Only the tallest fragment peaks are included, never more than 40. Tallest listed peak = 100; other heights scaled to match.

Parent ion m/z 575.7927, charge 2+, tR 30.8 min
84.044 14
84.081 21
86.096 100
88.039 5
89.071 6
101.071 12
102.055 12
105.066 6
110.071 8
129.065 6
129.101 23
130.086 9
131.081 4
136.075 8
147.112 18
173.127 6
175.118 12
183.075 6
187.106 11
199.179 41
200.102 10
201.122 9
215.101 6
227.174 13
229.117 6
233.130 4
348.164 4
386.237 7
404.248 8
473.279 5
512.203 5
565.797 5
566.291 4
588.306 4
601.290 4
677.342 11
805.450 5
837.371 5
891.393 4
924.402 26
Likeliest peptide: LLSC[Carbamidomethyl]SADGTVK - secure
PTMs: carbamidomethylation on C4 | Matched intensity: 64% | Taxon: Sparus aurata | Residues whose order the peaks leave open: S5-D7, G8-V10
Assignments:
| m/z | ion |
|---|---|
| 147.112 | y1 |
| 404.248 | y4 |
| 677.342 | y7 |
| 837.371 | y8 |
| 924.402 | y9 |
| 227.174 | b2 |
| 129.101 | y1-H2O |
| 130.086 | y1-NH3 |
| 386.237 | y4-H2O |
| 199.179 | a2 |
| 173.127 | internal LS-CO |
| 201.122 | internal LS |
| 84.081 | K-NH3 immonium |
| 86.096 | L/I immonium |
| 88.039 | D immonium |

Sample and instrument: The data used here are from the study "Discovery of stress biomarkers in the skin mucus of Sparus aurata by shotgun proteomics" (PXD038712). In terms of species, the sample is from Sparus aurata. The protein sample was treated with trypsin for digestion. Data were collected on Q Exactive.